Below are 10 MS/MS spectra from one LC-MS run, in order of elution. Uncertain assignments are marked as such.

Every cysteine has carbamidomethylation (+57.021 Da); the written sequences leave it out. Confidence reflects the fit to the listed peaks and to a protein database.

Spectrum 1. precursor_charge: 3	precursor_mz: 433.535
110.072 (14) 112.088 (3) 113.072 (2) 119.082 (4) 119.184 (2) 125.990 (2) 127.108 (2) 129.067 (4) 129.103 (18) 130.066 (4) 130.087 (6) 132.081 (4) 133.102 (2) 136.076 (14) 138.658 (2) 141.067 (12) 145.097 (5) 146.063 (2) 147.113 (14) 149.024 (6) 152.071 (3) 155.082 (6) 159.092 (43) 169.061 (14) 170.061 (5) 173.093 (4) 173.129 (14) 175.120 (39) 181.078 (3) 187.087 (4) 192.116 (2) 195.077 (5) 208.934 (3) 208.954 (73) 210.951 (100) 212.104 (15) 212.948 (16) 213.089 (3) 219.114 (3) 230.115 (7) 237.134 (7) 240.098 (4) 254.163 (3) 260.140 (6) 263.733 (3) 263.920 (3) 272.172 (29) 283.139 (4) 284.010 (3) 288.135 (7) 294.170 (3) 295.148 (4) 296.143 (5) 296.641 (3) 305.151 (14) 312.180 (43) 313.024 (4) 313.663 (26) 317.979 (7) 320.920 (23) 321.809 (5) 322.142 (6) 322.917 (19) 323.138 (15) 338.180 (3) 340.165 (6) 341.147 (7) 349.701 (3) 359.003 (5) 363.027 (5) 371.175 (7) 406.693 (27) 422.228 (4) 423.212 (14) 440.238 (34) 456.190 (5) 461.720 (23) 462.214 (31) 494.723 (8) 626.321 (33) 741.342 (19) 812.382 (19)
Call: EGATQADWQHR
Match probability: 99%
Formula: C54H79N19O19 | Calculated monoisotopic mass: 1297.5800 Da | Taxon: Homo sapiens | Order not shown by the fragments: E1-Q5
Peak labels: 175.120 [y(1)+]; 312.180 [y(2)+]; 440.238 [y(3)+]; 626.321 [y(4)+]; 313.663 [y(4)++]; 741.342 [y(5)+]; 371.175 [y(5)++]; 812.382 [y(6)+]; 406.693 [y(6)++]; 294.170 [y(2)-H2O+]; 295.148 [y(2)-NH3+]; 422.228 [y(3)-H2O+]; 423.212 [y(3)-NH3+]; 305.151 [y(4)-NH3++]; 461.720 [y(7)-H2O++]; 462.214 [y(7)-NH3++]; 169.061 [b(2)-H2O+]; 240.098 [b(3)-H2O+]; 341.147 [b(4)-H2O+]; 230.115 [a(3)+]; 129.067 [internal GA]; 145.097 [internal AT-CO]; 155.082 [internal AT-H2O]; 173.093 [internal AT]; 110.072 [immonium H]; 112.088 [immonium R-NH3]; 159.092 [immonium W]

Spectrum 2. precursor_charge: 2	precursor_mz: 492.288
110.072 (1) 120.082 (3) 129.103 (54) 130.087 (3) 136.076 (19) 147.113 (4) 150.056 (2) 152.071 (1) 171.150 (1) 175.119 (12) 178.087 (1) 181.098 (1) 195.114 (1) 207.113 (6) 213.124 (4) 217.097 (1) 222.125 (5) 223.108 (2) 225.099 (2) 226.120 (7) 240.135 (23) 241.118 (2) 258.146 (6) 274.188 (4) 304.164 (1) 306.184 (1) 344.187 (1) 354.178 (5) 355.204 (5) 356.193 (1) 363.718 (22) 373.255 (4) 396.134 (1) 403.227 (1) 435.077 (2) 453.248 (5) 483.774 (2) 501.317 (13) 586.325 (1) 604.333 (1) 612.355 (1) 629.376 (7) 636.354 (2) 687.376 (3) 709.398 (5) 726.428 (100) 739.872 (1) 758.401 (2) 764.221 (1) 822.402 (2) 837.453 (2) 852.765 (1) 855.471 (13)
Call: KEPQQVVR
Match probability: 99%
Formula: C42H74N14O13 | Calculated monoisotopic mass: 982.5560 Da | Taxon: Homo sapiens | Order not shown by the fragments: none
Peak labels: 175.119 [y(1)+]; 274.188 [y(2)+]; 373.255 [y(3)+]; 501.317 [y(4)+]; 629.376 [y(5)+]; 726.428 [y(6)+]; 363.718 [y(6)++]; 855.471 [y(7)+]; 258.146 [b(2)+]; 612.355 [y(5)-NH3+]; 709.398 [y(6)-NH3+]; 837.453 [y(7)-H2O+]; 240.135 [b(2)-H2O+]; 241.118 [b(2)-NH3+]; 483.774 [p-NH3++]; 226.120 [internal PQ]; 354.178 [internal PQQ]; 356.193 [internal QQV]; 453.248 [internal PQQV]

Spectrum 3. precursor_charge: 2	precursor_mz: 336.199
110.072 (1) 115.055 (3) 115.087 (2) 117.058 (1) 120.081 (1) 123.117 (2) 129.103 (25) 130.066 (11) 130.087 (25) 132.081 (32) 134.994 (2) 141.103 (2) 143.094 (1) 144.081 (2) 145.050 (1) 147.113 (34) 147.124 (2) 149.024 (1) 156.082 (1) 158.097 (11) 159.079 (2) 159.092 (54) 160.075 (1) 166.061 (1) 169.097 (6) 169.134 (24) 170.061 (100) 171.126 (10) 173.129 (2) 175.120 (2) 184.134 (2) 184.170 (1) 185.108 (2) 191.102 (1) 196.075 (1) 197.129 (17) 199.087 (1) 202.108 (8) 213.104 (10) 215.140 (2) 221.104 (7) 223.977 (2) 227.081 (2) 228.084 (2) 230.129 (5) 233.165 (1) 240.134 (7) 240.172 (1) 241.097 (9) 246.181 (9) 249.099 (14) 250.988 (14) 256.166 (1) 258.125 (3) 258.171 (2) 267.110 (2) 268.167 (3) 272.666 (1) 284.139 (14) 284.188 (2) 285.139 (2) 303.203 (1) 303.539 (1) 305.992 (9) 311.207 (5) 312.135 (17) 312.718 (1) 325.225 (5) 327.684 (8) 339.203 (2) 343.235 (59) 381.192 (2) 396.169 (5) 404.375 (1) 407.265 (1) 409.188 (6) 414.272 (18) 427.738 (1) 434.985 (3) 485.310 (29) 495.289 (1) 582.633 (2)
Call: WAAPVK
Match probability: 99%
Formula: C33H50N8O7 | Calculated monoisotopic mass: 670.3802 Da | Taxon: Homo sapiens | Order not shown by the fragments: none
Peak labels: 147.113 [y(1)+]; 246.181 [y(2)+]; 343.235 [y(3)+]; 414.272 [y(4)+]; 485.310 [y(5)+]; 258.125 [b(2)+]; 129.103 [y(1)-H2O+]; 130.087 [y(1)-NH3+]; 325.225 [y(3)-H2O+]; 230.129 [a(2)+]; 327.684 [p-NH3++]; 240.134 [internal AAP]; 268.167 [internal APV]; 339.203 [internal AAPV]; 159.092 [immonium W]

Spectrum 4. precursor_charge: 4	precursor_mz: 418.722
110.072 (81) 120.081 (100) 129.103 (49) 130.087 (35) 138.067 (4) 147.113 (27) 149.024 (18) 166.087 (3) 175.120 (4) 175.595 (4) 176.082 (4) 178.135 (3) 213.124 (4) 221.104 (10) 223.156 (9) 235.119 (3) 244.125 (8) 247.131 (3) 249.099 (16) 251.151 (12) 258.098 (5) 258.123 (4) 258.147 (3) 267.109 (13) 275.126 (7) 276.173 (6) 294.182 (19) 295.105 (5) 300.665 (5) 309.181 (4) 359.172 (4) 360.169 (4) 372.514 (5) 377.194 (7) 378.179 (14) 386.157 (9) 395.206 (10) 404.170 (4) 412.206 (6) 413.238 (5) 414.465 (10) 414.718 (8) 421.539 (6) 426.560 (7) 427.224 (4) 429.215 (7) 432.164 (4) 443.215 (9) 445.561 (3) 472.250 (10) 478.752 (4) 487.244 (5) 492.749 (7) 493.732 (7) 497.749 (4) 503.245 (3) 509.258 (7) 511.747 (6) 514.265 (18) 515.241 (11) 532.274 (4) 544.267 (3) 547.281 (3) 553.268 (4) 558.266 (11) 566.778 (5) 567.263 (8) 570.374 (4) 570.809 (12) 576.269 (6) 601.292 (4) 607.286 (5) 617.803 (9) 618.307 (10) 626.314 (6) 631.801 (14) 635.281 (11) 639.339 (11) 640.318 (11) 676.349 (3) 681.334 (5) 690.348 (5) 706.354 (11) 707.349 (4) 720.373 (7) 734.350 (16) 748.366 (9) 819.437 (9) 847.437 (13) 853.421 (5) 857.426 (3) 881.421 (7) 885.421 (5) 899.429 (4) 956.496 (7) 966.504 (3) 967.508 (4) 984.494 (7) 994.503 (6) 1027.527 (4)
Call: KEHHLSDREFVFK
Match probability: 99%
Formula: C76H114N22O21 | Calculated monoisotopic mass: 1670.8529 Da | Taxon: Homo sapiens | Order not shown by the fragments: K1-E2, S6-D7, R8-E9
Peak labels: 147.113 [y(1)+]; 294.182 [y(2)+]; 413.238 [y(6)++]; 1027.527 [y(8)+]; 514.265 [y(8)++]; 570.809 [y(9)++]; 639.339 [y(10)++]; 426.560 [y(10)+++]; 472.250 [y(11)+++]; 258.147 [b(2)+]; 395.206 [b(3)+]; 566.778 [b(9)++]; 640.318 [b(10)++]; 509.258 [b(12)+++]; 129.103 [y(1)-H2O+]; 130.087 [y(1)-NH3+]; 276.173 [y(2)-H2O+]; 377.194 [b(3)-H2O+]; 378.179 [b(3)-NH3+]; 515.241 [b(4)-NH3+]; 258.123 [b(4)-NH3++]; 558.266 [b(9)-NH3++]; 631.801 [b(10)-NH3++]; 681.334 [b(11)-NH3++]; 414.465 [p-NH3++++]; 223.156 [internal HL-CO]; 247.131 [internal HH-CO]; 249.099 [internal EH-H2O]; 251.151 [internal HL]; 267.109 [internal EH]; 275.126 [internal HH]; 359.172 [internal SDR]; 386.157 [internal EHH-H2O]; 404.170 [internal EHH]; 110.072 [immonium H]; 120.081 [immonium F]; 414.718 [p-NH3++++ 13C]

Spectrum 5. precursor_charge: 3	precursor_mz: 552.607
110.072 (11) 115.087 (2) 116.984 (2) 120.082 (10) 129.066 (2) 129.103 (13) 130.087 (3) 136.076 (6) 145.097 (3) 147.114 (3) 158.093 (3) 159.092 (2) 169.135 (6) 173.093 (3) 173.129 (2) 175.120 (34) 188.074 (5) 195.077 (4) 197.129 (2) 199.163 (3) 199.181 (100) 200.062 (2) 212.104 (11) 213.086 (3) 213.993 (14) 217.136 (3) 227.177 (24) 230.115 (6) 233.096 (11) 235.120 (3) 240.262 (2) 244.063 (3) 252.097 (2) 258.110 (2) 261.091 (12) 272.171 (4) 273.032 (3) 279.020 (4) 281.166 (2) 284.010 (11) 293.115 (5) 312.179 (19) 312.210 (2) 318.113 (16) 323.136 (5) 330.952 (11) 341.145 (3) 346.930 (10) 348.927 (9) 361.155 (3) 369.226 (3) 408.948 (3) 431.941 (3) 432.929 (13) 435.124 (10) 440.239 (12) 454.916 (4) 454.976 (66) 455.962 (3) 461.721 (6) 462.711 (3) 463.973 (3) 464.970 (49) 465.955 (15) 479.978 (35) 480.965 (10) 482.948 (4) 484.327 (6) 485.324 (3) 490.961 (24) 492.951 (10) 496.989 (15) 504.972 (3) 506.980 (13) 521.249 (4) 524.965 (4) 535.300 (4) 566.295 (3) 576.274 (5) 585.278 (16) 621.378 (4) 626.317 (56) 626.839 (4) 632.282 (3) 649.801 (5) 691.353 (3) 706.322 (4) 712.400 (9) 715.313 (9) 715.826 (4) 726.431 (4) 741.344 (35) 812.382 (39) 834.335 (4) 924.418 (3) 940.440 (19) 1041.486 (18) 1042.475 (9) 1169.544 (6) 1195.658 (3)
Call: LIMEGATQADWQHR
Match probability: 99%
Formula: C71H110N22O22S | Calculated monoisotopic mass: 1654.7886 Da | Taxon: Homo sapiens | Order not shown by the fragments: G5-A6
Peak labels: 175.120 [y(1)+]; 312.179 [y(2)+]; 440.239 [y(3)+]; 626.317 [y(4)+]; 741.344 [y(5)+]; 812.382 [y(6)+]; 940.440 [y(7)+]; 1041.486 [y(8)+]; 521.249 [y(8)++]; 1169.544 [y(10)+]; 585.278 [y(10)++]; 649.801 [y(11)++]; 715.313 [y(12)++]; 227.177 [b(2)+]; 158.093 [y(1)-NH3+]; 461.721 [y(7)-H2O++]; 576.274 [y(10)-H2O++]; 706.322 [y(12)-H2O++]; 199.181 [a(2)+]; 129.066 [internal GA]; 145.097 [internal AT-CO]; 173.093 [internal AT]; 212.104 [internal TQ-H2O]; 230.115 [internal TQ]; 233.096 [internal ME-CO]; 258.110 [internal EGA]; 261.091 [internal ME]; 318.113 [internal MEG]; 110.072 [immonium H]; 159.092 [immonium W]

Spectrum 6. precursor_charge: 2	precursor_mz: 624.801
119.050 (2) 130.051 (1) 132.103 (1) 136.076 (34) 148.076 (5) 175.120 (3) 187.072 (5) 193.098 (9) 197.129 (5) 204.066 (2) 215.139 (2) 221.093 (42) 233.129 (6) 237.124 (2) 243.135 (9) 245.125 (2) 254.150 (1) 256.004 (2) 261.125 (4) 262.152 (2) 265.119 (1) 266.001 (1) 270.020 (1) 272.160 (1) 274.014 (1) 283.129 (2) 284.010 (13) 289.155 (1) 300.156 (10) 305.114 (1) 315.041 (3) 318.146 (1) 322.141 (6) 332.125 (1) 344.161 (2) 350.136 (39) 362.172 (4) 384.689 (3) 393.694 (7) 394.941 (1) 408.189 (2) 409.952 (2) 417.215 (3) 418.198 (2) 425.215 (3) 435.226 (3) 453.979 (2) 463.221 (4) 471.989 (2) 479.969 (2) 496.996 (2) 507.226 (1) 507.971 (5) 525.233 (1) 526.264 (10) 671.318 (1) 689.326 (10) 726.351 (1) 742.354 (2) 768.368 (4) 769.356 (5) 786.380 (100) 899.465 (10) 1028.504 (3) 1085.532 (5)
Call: YGELPYTYSR
Match probability: 99%
Formula: C58H81N13O18 | Calculated monoisotopic mass: 1247.5823 Da | Taxon: Homo sapiens | Order not shown by the fragments: none
Peak labels: 175.120 [y(1)+]; 262.152 [y(2)+]; 425.215 [y(3)+]; 526.264 [y(4)+]; 689.326 [y(5)+]; 786.380 [y(6)+]; 393.694 [y(6)++]; 899.465 [y(7)+]; 1028.504 [y(8)+]; 1085.532 [y(9)+]; 221.093 [b(2)+]; 350.136 [b(3)+]; 463.221 [b(4)+]; 245.125 [y(2)-NH3+]; 408.189 [y(3)-NH3+]; 671.318 [y(5)-H2O+]; 768.368 [y(6)-H2O+]; 769.356 [y(6)-NH3+]; 384.689 [y(6)-H2O++]; 332.125 [b(3)-H2O+]; 193.098 [a(2)+]; 322.141 [a(3)+]; 435.226 [a(4)+]; 187.072 [internal GE]; 215.139 [internal EL-CO]; 233.129 [internal PY-CO]; 237.124 [internal YT-CO]; 243.135 [internal EL]; 261.125 [internal PY]; 265.119 [internal YT]; 300.156 [internal GEL]; 344.161 [internal PYT-H2O]; 362.172 [internal PYT]; 525.233 [internal PYTY]; 136.076 [immonium Y]

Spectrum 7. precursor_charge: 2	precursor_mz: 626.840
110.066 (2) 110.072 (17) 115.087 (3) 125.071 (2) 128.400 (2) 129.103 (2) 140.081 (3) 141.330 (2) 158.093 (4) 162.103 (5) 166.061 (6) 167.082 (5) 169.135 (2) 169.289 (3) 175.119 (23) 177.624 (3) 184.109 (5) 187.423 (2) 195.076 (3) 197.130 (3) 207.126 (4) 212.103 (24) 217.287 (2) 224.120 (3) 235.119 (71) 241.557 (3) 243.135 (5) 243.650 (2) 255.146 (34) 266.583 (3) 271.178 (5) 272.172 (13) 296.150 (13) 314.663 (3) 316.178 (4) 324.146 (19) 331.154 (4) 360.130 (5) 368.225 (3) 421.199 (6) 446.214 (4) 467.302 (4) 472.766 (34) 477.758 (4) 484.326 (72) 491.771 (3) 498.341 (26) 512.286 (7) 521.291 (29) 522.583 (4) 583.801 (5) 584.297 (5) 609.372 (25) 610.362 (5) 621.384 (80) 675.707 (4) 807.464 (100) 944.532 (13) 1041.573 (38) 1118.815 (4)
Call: PNPHWHPVLR
Match probability: 99%
Formula: C59H85N19O12 | Calculated monoisotopic mass: 1251.6625 Da | Taxon: Homo sapiens | Order not shown by the fragments: P1-N2, P7-L9
Peak labels: 175.119 [y(1)+]; 484.326 [y(4)+]; 621.384 [y(5)+]; 807.464 [y(6)+]; 944.532 [y(7)+]; 472.766 [y(7)++]; 1041.573 [y(8)+]; 521.291 [y(8)++]; 212.103 [b(2)+]; 446.214 [b(4)+]; 158.093 [y(1)-NH3+]; 271.178 [y(2)-NH3+]; 467.302 [y(4)-NH3+]; 195.076 [b(2)-NH3+]; 184.109 [a(2)+]; 169.135 [internal PV-CO]; 197.130 [internal PV]; 207.126 [internal PH-CO]; 235.119 [internal PH]; 296.150 [internal HW-CO]; 324.146 [internal HW]; 421.199 [internal PHW]; 110.072 [immonium H]

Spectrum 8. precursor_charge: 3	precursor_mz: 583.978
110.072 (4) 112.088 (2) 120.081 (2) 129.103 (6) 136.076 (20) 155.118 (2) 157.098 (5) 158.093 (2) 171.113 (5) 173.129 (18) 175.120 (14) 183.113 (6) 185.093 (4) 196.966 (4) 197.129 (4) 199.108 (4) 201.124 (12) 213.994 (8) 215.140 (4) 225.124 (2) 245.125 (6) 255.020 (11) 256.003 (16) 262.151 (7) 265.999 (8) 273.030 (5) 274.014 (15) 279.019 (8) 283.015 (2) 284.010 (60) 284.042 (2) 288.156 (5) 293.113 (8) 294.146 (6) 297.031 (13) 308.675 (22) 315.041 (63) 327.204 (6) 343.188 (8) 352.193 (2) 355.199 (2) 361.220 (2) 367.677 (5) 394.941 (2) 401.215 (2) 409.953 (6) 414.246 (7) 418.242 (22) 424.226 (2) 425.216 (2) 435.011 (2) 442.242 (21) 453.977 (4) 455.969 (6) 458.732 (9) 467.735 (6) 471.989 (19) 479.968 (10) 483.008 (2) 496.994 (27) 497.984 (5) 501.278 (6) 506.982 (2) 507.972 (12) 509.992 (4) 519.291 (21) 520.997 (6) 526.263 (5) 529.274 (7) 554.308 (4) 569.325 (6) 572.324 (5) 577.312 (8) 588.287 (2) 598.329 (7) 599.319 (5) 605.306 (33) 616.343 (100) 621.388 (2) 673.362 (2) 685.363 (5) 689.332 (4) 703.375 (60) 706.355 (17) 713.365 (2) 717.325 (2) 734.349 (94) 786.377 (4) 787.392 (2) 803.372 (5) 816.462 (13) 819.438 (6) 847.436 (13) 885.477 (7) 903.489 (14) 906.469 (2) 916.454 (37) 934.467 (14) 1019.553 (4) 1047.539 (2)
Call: REGVYEISLSPTGVSR
Match probability: 99%
Formula: C75H124N22O26 | Calculated monoisotopic mass: 1748.9057 Da | Taxon: Homo sapiens | Order not shown by the fragments: R1-V4
Peak labels: 175.120 [y(1)+]; 262.151 [y(2)+]; 361.220 [y(3)+]; 418.242 [y(4)+]; 519.291 [y(5)+]; 616.343 [y(6)+]; 308.675 [y(6)++]; 703.375 [y(7)+]; 352.193 [y(7)++]; 816.462 [y(8)+]; 903.489 [y(9)+]; 442.242 [b(4)+]; 605.306 [b(5)+]; 734.349 [b(6)+]; 367.677 [b(6)++]; 847.436 [b(7)+]; 934.467 [b(8)+]; 467.735 [b(8)++]; 158.093 [y(1)-NH3+]; 245.125 [y(2)-NH3+]; 401.215 [y(4)-NH3+]; 501.278 [y(5)-H2O+]; 598.329 [y(6)-H2O+]; 599.319 [y(6)-NH3+]; 685.363 [y(7)-H2O+]; 343.188 [y(7)-H2O++]; 885.477 [y(9)-H2O+]; 425.216 [b(4)-NH3+]; 717.325 [b(6)-NH3+]; 916.454 [b(8)-H2O+]; 458.732 [b(8)-H2O++]; 414.246 [a(4)+]; 577.312 [a(5)+]; 706.355 [a(6)+]; 819.438 [a(7)+]; 906.469 [a(8)+]; 129.103 [internal GV-CO]; 157.098 [internal GV]; 171.113 [internal PT-CO]; 173.129 [internal IS-CO]; 183.113 [internal IS-H2O]; 185.093 [internal SP]; 199.108 [internal PT]; 201.124 [internal IS]; 288.156 [internal SLS]; 293.113 [internal YE]; 355.199 [internal PTGV]; 112.088 [immonium R-NH3]; 136.076 [immonium Y]

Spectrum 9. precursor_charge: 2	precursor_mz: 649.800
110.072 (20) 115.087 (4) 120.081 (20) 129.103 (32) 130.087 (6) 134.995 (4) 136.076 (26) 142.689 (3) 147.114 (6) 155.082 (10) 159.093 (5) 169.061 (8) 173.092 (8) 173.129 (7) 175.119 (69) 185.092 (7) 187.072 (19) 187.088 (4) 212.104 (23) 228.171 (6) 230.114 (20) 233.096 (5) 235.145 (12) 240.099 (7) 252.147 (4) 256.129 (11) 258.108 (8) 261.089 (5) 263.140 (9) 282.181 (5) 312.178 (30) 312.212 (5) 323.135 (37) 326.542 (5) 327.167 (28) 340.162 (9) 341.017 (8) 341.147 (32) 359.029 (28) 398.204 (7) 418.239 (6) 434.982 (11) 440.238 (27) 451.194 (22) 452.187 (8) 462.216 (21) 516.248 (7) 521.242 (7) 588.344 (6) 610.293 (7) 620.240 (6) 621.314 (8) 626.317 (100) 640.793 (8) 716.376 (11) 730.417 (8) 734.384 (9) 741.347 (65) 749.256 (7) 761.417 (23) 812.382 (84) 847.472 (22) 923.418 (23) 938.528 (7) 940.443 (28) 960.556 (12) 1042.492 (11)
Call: EGATQADWQHR
Match probability: 99%
Formula: C54H79N19O19 | Calculated monoisotopic mass: 1297.5800 Da | Taxon: Homo sapiens | Order not shown by the fragments: E1-G2
Peak labels: 175.119 [y(1)+]; 312.178 [y(2)+]; 440.238 [y(3)+]; 626.317 [y(4)+]; 741.347 [y(5)+]; 812.382 [y(6)+]; 940.443 [y(7)+]; 187.072 [b(2)+]; 258.108 [b(3)+]; 923.418 [y(7)-NH3+]; 169.061 [b(2)-H2O+]; 240.099 [b(3)-H2O+]; 341.147 [b(4)-H2O+]; 230.114 [a(3)+]; 640.793 [p-H2O++]; 155.082 [internal AT-H2O]; 173.092 [internal AT]; 110.072 [immonium H]; 159.093 [immonium W]

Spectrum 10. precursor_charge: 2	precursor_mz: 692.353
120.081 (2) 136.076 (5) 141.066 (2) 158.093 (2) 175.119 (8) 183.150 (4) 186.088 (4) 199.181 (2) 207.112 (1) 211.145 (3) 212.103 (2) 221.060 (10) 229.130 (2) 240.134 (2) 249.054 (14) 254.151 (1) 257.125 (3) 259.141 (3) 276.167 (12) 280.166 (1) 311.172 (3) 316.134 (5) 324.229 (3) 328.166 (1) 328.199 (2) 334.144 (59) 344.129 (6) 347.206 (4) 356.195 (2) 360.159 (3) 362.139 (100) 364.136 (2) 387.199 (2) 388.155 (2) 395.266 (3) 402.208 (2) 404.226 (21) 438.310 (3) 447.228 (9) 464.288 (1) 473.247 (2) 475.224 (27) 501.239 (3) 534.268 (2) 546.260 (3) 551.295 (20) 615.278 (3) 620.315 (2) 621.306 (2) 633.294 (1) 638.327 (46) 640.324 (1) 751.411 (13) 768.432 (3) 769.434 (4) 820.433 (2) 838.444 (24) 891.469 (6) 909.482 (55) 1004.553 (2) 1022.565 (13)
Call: YRIASQAFEEK[+42.0106]
Match probability: 55%
Peak labels: 387.199 [b(7)-NH3++]; 120.081 [immonium F]; 136.076 [immonium Y]

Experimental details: The material is from Homo sapiens. Acquired with HCD fragmentation.